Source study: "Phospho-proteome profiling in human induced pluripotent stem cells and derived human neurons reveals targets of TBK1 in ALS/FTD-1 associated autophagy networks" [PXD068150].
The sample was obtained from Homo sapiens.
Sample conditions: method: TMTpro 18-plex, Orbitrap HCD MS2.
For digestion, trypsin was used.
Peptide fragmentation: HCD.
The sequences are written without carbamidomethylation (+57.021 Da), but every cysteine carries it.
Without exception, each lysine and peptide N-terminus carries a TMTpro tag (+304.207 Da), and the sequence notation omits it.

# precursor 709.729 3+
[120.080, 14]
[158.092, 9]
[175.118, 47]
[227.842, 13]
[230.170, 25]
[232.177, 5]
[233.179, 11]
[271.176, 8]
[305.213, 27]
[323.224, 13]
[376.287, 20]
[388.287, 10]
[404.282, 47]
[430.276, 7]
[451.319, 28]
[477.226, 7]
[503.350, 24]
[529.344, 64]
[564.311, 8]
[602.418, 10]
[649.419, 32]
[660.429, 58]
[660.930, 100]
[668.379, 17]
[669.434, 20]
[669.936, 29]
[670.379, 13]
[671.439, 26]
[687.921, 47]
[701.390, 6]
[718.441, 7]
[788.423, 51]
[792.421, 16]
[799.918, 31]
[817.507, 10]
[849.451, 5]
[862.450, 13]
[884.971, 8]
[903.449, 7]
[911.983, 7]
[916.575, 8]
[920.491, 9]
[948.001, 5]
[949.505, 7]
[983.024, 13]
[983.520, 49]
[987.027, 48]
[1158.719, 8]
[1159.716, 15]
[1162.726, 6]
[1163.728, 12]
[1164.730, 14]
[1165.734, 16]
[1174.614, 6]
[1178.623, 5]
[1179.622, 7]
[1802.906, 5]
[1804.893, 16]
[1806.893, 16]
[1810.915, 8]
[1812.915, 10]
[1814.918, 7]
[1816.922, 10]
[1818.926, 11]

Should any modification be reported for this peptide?
No, none.

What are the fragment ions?
158.092 y1-NH3, 175.118 y1, 271.176 y2-NH3, 305.213 intact tag, 376.287 a1, 404.282 b1, 430.276 y4, 529.344 y5, 564.311 b2, 668.379 y10++, 670.379 b6++, 701.390 y7, 788.423 y8, 792.421 b4, 799.918 b9++, 849.451 b10++, 862.450 y13++, 884.971 b11++, 903.449 y9, 911.983 b12-NH3++, 920.491 b12++

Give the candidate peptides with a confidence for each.
1. VCIDKDSGDVAALR | almost certain, 99%